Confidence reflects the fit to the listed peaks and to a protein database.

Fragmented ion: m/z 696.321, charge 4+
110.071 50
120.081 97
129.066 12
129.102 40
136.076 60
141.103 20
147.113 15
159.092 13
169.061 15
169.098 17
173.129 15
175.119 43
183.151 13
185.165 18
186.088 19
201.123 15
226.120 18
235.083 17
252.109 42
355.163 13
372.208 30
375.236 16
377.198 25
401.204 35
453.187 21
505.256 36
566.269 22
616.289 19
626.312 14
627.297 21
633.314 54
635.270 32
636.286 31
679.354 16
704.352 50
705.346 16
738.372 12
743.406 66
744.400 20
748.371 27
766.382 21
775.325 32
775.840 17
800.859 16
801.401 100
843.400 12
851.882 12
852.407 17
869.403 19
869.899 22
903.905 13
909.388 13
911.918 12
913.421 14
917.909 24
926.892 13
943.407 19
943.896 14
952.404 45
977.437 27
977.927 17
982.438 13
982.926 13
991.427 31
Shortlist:
* NHNSLLSLPQEPYSFSEPAQQAMR + a calcium ion in place of two protons (+37.947 Da) (site open) - 0.90
Protein: Lysosomal alpha-glucosidase (GAA, P10253); Residues: 673-696; Precursor neutral mass: 2781.255 Da
Assigned peaks: 175.119 [y1 +R]; 377.198 [y3 +AM]; 505.256 [y4 +Q]; 633.314 [y5 +Q]; 704.352 [y6 +A]; 801.401 [y7 +P]; 401.204 [y7(2+)]; 952.404 [y16(2+)]; 252.109 [b2 +NH]; 453.187 [b4 +NS]; 566.269 [b5 +L]; 679.354 [b6 +L]; 766.382 [b7 +S]; 636.286 [b11(2+)]; 991.427 [b17(2+)]; 616.289 [y5-NH3]; 913.421 [y8-NH3]; 943.407 [y16-H2O(2+)]; 943.896 [y16-NH3(2+)]; 235.083 [b2-NH3]; 748.371 [b7-H2O]; 800.859 [b14-H2O(2+)]; 917.909 [b16-H2O(2+)]; 982.438 [b17-H2O(2+)]; 982.926 [b17-NH3(2+)]; 141.103 [int PA-CO]; 169.098 [int PA]; 173.129 [int SL-CO]; 201.123 [int SL]; 226.120 [int PQ]; 627.297 [int PAQQAM]; 110.071 [Imm-H]; 120.081 [Imm-F]; 136.076 [Imm-Y]

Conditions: The analysed material came from Homo sapiens. Conditions of this sample: material: urine; method: Orbitrap Exploris 480, FAIMS 3 compensation voltages, 180 min gradient. Protein digestion was performed with trypsin. Fragmented using HCD.